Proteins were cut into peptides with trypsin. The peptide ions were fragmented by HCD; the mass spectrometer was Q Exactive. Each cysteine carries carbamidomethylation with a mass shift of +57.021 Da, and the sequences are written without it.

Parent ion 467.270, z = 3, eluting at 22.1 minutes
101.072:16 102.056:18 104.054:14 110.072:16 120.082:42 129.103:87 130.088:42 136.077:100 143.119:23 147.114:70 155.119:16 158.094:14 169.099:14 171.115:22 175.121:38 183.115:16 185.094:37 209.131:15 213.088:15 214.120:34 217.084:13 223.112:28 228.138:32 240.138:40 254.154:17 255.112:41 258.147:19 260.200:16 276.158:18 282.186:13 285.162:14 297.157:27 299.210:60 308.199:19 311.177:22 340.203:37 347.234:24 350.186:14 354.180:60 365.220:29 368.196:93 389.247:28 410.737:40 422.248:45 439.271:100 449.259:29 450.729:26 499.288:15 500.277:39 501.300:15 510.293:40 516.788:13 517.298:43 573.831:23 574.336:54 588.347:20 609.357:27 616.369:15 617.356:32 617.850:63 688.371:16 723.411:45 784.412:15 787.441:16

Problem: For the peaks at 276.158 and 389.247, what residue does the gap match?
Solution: Spacing 113.089 -> leucine or isoleucine (L/I), residue mass 113.084.

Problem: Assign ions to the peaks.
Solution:
147.114,y1
276.158,y2
389.247,y3
517.298,y4
616.369,y5
787.441,y7
500.277,b4
784.412,b7
129.103,y1-H2O
130.088,y1-NH3
258.147,y2-H2O
499.288,y4-H2O
101.072,Imm-Q
102.056,Imm-E

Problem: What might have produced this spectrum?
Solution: LKEEIGNVQLEK
Probability correct: 0.99

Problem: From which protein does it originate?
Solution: Kinectin (KTN1, Q86UP2), residues 841 to 852.

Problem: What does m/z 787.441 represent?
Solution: The ion y7 accounts for m/z 787.441: the last 7 residues (GNVQLEK), charge 1+.